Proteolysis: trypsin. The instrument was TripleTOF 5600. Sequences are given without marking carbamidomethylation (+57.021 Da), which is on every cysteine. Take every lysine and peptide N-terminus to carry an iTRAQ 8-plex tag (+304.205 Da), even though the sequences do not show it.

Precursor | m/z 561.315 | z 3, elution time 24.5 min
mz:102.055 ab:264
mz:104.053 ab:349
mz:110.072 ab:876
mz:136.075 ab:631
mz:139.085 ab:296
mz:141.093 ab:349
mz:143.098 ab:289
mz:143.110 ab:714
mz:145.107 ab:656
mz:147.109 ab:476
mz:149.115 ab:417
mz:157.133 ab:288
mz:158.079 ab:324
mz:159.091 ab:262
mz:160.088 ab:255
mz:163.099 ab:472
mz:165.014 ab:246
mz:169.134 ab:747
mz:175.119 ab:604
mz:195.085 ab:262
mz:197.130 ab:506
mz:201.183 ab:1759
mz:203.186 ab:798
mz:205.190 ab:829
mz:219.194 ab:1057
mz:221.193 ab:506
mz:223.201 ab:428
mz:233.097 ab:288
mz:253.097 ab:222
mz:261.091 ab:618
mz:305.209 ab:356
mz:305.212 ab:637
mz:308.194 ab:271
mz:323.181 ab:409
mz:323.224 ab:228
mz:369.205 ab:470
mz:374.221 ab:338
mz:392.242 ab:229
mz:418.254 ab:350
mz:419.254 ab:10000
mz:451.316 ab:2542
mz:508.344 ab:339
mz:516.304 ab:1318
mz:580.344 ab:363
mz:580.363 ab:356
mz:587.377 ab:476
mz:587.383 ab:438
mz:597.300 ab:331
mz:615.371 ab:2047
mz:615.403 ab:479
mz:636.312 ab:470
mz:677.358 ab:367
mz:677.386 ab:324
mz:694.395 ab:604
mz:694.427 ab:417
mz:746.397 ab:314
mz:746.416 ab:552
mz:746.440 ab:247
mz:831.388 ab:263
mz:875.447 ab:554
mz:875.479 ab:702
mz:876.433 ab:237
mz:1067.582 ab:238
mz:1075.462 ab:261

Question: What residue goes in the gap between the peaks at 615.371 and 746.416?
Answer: The residue matching the gap of 131.045 is methionine (M), residue mass 131.040.

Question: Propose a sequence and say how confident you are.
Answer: NPVMELNEK
Confidence: 0.99

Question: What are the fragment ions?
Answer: 419.25 = b(1), 451.32 = y(1), 615.37 = b(3), 516.30 = b(2), 305.21 = whole tag, 261.09 = internal ME, 694.40 = y(3), 875.45 = b(5), 746.42 = b(4), 587.38 = a(3), 580.36 = y(2), 104.05 = imm M, 677.39 = y(3)-17, 102.06 = imm E, 1067.58 = y(6)